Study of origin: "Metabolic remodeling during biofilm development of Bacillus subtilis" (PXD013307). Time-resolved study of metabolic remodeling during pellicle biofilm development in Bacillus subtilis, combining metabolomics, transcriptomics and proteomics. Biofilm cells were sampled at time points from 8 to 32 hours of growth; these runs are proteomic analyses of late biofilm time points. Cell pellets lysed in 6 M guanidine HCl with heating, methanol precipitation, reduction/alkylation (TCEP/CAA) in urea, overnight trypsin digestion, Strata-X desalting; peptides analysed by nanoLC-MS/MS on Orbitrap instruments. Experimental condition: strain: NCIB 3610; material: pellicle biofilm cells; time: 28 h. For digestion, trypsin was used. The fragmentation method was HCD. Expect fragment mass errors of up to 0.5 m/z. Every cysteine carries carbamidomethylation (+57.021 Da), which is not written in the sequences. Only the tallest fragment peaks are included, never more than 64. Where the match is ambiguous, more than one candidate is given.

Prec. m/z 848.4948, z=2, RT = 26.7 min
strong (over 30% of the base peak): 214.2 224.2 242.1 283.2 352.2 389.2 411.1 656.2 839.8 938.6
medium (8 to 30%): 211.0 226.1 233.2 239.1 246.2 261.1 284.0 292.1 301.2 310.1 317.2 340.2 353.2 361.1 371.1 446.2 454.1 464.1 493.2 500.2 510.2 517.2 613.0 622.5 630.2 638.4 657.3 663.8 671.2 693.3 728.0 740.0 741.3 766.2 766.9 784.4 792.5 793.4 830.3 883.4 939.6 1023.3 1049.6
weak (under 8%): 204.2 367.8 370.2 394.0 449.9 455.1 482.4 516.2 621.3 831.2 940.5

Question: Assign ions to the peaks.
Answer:
246.2 → y2 +VK
317.2 → y3 +A
446.2 → y4 +E
656.2 → y6 +PI
938.6 → y9 +PGK
728.0 → y13++
242.1 → b2 +QL
370.2 → b3 +K
630.2 → b5 +PY
638.4 → y6-H2O
1049.6 → y10-NH3
224.2 → b2-H2O
352.2 → b3-H2O
741.3 → b6-NH3
214.2 → a2
784.4 → y7 or y14++
839.8 → p-H2O++
657.3 → y6 13C
939.6 → y9 13C

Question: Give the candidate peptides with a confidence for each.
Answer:
- QLKPYQPGKPIEAVK - 99%

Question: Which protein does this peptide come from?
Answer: Histidinol-phosphate aminotransferase (hisC, P17731), residues 9 to 23.

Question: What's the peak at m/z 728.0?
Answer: m/z 728.0 is y13++: the last 13 residues (KPYQPGKPIEAVK), charge 2+.

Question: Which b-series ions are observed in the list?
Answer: b2, b3 and b5.